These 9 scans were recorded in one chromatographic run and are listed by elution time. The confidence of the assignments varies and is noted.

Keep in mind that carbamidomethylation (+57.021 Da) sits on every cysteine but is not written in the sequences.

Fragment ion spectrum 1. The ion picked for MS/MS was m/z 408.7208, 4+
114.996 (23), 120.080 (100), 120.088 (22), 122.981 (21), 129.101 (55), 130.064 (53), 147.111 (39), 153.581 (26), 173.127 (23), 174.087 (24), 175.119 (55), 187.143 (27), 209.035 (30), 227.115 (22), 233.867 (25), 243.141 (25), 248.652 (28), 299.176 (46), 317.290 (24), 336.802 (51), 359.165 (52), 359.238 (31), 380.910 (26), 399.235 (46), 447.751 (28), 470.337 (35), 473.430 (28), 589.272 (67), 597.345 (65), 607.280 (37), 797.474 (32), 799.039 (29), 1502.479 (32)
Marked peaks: {"y1 +R": 175.119, "y3 +AI": 359.238, "y4²⁺ +H": 248.652, "y5 +T": 597.345, "y5²⁺": 299.176, "y7²⁺ +SL": 399.235, "b3 +SRD": 359.165, "b5 +FT": 607.280, "b2-NH3": 227.115, "b5-H2O": 589.272, "immonium F": 120.080}
Suggested sequence: SRDFTLNSLTHAIR picked at isotope +1
Assignment confidence: 99%
PTMs: none | Molecular formula: C70H115N23O22

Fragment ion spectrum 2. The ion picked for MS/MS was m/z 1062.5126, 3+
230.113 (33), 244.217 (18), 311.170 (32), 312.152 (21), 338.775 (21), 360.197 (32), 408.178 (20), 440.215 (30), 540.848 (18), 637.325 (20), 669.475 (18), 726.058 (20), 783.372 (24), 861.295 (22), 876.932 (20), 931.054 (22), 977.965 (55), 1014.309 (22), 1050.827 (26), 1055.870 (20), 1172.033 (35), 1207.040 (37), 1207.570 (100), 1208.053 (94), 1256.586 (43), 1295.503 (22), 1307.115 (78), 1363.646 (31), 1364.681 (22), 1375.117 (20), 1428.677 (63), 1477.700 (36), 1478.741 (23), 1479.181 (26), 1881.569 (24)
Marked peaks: {"y3 +ANR": 360.197, "y6 +FFE": 783.372, "y16²⁺": 977.965, "y21²⁺": 1207.040, "y22²⁺ +V": 1256.586, "y23²⁺ +T": 1307.115, "y24²⁺ +L": 1363.646, "y26²⁺ +VE": 1477.700, "b2 +QT": 230.113, "b3-H2O": 311.170, "b3-NH3": 312.152, "b4-H2O": 440.215}
Suggested sequence: QTVELTVANTGDRPIQVGSHCHFFEANR picked at isotope +2
Assignment confidence: 90%
PTMs: only the fixed ones | Molecular formula: C136H211N43O44S | Organism: Nitrospira moscoviensis

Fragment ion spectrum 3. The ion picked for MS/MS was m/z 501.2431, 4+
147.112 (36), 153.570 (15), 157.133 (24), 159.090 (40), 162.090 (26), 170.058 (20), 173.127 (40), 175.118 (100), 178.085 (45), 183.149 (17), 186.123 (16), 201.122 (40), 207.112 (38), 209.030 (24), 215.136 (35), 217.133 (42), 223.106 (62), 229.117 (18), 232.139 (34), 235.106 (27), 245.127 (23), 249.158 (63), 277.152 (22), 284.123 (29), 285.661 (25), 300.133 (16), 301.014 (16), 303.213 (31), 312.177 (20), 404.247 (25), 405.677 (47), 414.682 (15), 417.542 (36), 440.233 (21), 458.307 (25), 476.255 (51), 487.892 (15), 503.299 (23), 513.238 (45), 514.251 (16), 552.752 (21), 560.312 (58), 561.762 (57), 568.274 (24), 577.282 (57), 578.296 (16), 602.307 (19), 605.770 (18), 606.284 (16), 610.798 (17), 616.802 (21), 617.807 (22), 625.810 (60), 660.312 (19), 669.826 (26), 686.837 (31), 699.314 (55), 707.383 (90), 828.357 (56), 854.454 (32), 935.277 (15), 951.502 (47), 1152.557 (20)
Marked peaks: {"y1 +R": 175.118, "y2 +H": 312.177, "y3 +Q": 440.233, "y6 +GSD": 699.314, "y7 +E": 828.357, "y7²⁺": 414.682, "y9²⁺ +YL": 552.752, "y7-H2O²⁺": 405.677, "b9-H2O²⁺": 578.296, "immonium W": 159.090}
Suggested sequence: KWWPADLYLEGSDQHR picked at isotope +1
Assignment confidence: 85%
PTMs: none | Molecular formula: C92H129N25O26 | Organism: Nitrospira moscoviensis

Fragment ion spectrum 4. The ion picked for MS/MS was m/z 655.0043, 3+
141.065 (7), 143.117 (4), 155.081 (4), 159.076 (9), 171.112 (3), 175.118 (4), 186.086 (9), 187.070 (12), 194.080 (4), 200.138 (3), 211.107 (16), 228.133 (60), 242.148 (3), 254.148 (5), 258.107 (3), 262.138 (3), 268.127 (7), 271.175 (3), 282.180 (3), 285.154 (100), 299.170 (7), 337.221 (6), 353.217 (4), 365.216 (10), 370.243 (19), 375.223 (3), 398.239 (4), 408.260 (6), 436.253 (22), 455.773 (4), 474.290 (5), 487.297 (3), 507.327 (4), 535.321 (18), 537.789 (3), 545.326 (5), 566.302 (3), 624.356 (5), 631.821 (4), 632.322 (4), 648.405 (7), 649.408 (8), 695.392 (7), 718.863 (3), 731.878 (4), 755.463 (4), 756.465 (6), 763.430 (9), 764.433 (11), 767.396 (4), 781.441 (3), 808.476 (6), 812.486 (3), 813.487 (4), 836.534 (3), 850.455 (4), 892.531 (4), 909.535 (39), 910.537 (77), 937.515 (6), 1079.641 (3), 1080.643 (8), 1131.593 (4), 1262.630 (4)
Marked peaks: {"y1 +R": 175.118, "y4 +ALQ": 487.297, "y5 +H": 624.356, "y6 +A": 695.392, "y7 +I": 808.476, "y8 +E": 937.515, "y9²⁺ +H": 537.789, "y10 +G": 1131.593, "y10²⁺": 566.302, "y11 +M": 1262.630, "y11²⁺": 631.821, "y13²⁺ +TV": 731.878, "y14²⁺ +A": 767.396, "b2 +GE": 187.070, "b3 +A": 258.107, "a2": 159.076, "y11²⁺ 13C": 632.322}
Suggested sequence: GEAGLATVMGHEIAHALQR picked at isotope +2
Assignment confidence: 90%
PTMs: none | Molecular formula: C83H137N27O26S | Organism: Nitrospira moscoviensis

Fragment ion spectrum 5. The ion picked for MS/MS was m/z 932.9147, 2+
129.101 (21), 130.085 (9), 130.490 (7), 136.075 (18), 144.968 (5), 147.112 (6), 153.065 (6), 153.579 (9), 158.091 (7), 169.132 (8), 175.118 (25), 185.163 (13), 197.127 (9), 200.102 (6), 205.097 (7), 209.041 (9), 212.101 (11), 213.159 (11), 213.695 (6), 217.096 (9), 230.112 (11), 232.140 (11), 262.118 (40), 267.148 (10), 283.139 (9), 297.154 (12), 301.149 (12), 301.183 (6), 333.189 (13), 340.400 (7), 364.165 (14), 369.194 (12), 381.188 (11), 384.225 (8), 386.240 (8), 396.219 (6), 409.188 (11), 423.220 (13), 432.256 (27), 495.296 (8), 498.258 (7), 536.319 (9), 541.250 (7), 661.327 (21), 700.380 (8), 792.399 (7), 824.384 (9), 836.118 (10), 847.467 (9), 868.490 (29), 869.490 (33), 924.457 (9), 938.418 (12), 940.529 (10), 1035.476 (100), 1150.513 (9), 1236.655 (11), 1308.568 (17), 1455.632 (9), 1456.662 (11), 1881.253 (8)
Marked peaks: {"y1 +R": 175.118, "y2 +G": 232.140, "y3 +T": 333.189, "y4 +V": 432.256, "y7 +GGD": 661.327, "y8 +Y": 824.384, "y9 +N": 938.418, "y10 +P": 1035.476, "y11 +D": 1150.513, "y13 +GT": 1308.568, "y14 +F": 1455.632, "b3 +GGF": 262.118, "b4 +F": 409.188, "y1-NH3": 158.091, "a4": 381.188, "int(GF)": 205.097, "int(PN)": 212.101, "immonium Y": 136.075}
Suggested sequence: GGFFFGTDPNYGGDVTGR picked at isotope +1
Assignment confidence: 99%
PTMs: none | Molecular formula: C84H114N22O27 | Organism: Nitrospira moscoviensis

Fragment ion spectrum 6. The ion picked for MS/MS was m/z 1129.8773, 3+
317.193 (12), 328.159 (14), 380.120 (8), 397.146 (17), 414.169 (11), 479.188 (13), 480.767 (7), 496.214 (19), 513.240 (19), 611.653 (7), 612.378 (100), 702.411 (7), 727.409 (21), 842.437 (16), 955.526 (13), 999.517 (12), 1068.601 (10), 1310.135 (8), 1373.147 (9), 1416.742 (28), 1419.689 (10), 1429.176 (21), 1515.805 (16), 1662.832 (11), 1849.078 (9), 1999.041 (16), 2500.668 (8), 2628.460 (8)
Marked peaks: {"y3 +AAR": 317.193, "y6 +PVV": 612.378, "y7 +D": 727.409, "y8 +D": 842.437, "y9 +L": 955.526, "y10 +L": 1068.601, "y13 +GYQ": 1416.742, "y14 +V": 1515.805, "y18²⁺": 999.517, "y26²⁺": 1373.147, "b4": 414.169, "b5 +V": 513.240, "b4-NH3": 397.146, "b5-NH3": 496.214, "int(NNV)": 328.159}
Suggested sequence: GQNNVQGASDSGCLPTHFVGYQLLDDPVVAAR picked at isotope +2
Assignment confidence: 90%
PTMs: only the fixed ones | Molecular formula: C145H225N43O49S | Organism: Nitrospira moscoviensis

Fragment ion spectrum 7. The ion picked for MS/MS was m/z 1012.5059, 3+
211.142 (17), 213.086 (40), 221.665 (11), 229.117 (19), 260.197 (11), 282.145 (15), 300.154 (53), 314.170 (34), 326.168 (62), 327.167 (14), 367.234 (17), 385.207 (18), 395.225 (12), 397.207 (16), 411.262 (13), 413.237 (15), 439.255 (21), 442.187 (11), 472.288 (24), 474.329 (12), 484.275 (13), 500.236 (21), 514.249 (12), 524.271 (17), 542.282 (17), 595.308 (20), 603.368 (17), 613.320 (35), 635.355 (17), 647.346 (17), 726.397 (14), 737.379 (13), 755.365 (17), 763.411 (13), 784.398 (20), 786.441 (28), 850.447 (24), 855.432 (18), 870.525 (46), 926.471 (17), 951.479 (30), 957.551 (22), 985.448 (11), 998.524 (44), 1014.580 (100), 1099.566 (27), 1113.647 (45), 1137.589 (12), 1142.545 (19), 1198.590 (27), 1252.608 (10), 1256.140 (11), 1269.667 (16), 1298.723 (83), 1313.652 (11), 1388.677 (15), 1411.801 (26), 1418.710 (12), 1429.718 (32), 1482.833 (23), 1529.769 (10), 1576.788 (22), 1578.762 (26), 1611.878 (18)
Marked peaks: {"y4": 472.288, "y5 +Y": 635.355, "y7 +GA": 763.411, "y8 +S": 850.447, "y9 +T": 951.479, "y11 +SV": 1137.589, "y12 +D": 1252.608, "y15 +PTQ": 1578.762}
Suggested sequence: M(+15.99)VPIAESEGAPFVLPTQDSVTSGAYPLSR
Assignment confidence: 80%

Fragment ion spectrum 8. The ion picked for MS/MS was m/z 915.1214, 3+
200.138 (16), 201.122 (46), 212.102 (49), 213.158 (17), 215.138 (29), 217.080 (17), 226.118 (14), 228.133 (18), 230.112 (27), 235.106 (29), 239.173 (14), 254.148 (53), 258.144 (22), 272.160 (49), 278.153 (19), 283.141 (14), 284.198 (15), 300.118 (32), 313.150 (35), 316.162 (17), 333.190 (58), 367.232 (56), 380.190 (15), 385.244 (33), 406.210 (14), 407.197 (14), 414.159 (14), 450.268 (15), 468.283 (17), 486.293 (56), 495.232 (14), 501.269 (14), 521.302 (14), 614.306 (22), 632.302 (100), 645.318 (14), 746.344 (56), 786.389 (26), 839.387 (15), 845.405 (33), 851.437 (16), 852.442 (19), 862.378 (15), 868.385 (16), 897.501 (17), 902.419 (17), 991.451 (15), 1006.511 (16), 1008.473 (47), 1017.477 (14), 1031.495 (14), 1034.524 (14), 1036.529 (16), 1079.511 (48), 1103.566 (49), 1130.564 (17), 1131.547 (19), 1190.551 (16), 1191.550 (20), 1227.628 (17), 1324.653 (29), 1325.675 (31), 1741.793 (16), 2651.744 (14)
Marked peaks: {"y2 +WK": 333.190, "y5 +PSD": 632.302, "y6 +N": 746.344, "y7 +V": 845.405, "y8 +Y": 1008.473, "y9 +A": 1079.511, "b3 +GLT": 272.160, "b4 +L": 385.244, "y2-NH3": 316.162, "y8-NH3": 991.451, "y10-NH3": 1190.551, "b3-H2O": 254.148, "b4-H2O": 367.232, "int(GTA-H2O)": 212.102, "int(GTA)": 230.112, "int(PSD)": 300.118, "int(NPSD)": 414.159, "y10-NH3 13C": 1191.550}
Suggested sequence: GLTLLTQGTAYDVTTQAYVNPSDWK picked at isotope +1
Assignment confidence: 85%
PTMs: none | Molecular formula: C123H188N30O41 | Organism: Nitrospira moscoviensis

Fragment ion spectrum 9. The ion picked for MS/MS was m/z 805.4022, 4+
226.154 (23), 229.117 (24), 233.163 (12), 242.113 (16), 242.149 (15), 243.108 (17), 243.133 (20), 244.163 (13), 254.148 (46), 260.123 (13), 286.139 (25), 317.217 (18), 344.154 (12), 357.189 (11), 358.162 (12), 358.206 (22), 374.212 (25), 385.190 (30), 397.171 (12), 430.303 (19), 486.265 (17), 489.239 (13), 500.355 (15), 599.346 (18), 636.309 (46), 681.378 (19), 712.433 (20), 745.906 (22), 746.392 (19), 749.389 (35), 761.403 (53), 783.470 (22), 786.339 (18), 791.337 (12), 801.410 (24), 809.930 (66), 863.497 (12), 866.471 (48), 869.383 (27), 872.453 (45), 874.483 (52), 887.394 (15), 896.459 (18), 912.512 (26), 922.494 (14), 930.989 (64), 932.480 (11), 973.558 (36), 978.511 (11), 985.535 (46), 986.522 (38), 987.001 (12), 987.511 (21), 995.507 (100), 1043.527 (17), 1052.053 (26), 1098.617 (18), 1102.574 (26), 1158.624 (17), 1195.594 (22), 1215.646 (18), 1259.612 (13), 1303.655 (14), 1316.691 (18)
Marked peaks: {"y4": 500.355, "y7 +AYE": 863.497, "y8 +D": 978.511, "y11²⁺ +NIR": 681.378, "y12²⁺ +E": 745.906, "y13²⁺ +Q": 809.930, "y14²⁺ +L": 866.471, "y15²⁺ +E": 930.989, "y16²⁺ +E": 995.507, "y17²⁺ +L": 1052.053, "y18²⁺ +T": 1102.574, "y20²⁺ +GE": 1195.594, "b2 +EV": 229.117, "y13-NH3²⁺": 801.410, "y16-H2O²⁺": 986.522, "y16-NH3²⁺": 987.001, "y17-NH3²⁺": 1043.527, "int(VPG)": 254.148, "int(PGVM)": 385.190, "y16-NH3²⁺ 13C": 987.511}
Suggested sequence: EVPGVMSQGETLEELQENIRDAYELVLR picked at isotope +1
Assignment confidence: 80%
Runners-up: EVPGVMSQ(+0.98)GETLEELQENIRDAYELVLR (5%)
Organism: Nitrospira moscoviensis

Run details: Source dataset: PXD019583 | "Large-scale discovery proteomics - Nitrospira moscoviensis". Species sampled: Nitrospira moscoviensis. Experimental condition: run type: fraction series; strain: M-1; genome: NZ_CP011801.1; material: cells; medium: NOB mineral salts medium with nitrite; setting: membrane bioreactor, steady state; extract: soluble protein fraction, high pH reversed-phase fractionated; fraction: high pH fraction 6. Digestion enzyme: trypsin. Analysis was carried out on Q Exactive.